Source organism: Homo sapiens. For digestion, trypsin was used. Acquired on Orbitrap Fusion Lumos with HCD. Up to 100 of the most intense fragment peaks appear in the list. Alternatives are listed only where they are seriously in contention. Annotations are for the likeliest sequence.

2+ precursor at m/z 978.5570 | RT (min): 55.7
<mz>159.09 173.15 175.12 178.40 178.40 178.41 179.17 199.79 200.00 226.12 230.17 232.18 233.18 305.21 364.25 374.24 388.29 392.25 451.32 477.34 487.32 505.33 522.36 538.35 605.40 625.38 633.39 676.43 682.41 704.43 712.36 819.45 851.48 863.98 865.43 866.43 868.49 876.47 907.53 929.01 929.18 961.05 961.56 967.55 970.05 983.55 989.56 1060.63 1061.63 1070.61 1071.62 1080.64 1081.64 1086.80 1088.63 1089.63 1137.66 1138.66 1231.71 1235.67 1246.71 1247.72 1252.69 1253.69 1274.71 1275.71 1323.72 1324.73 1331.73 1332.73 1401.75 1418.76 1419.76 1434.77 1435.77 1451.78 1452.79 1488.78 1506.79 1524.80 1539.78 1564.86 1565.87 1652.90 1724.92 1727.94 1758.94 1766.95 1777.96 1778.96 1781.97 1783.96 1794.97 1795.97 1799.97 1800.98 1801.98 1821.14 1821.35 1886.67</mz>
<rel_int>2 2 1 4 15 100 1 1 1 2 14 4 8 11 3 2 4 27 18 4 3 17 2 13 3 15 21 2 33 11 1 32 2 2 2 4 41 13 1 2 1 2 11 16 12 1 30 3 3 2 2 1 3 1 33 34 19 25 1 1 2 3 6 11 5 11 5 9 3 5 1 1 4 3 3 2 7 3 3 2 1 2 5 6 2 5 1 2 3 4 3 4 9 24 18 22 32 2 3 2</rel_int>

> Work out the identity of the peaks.
451.32 -> y1, 538.35 -> y2, 625.38 -> y3, 682.41 -> y4, 868.49 -> y5, 967.55 -> y6, 1080.64 -> y7, 1137.66 -> y8, 1252.69 -> y9, 1323.72 -> y10, 1451.78 -> y11, 1564.86 -> y12, 392.25 -> b1, 505.33 -> b2, 633.39 -> b3, 704.43 -> b4, 819.45 -> b5, 876.47 -> b6, 989.56 -> b7, 1088.63 -> b8, 1274.71 -> b9, 1331.73 -> b10, 1418.76 -> b11, 487.32 -> b2-H2O, 1070.61 -> b8-H2O, 364.25 -> a1, 477.34 -> a2, 605.40 -> a3, 676.43 -> a4, 961.56 -> a7, 1060.63 -> a8, 1246.71 -> a9, 970.05 -> parent-NH3++, 159.09 -> immonium W, 305.21 -> whole tag, 1061.63 -> a8 isotope, 1089.63 -> b8 isotope, 1138.66 -> y8 isotope, 1332.73 -> b10 isotope

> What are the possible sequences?
(+304.21)-SIQADGLVWGSSK(+304.21) (prob. 0.99)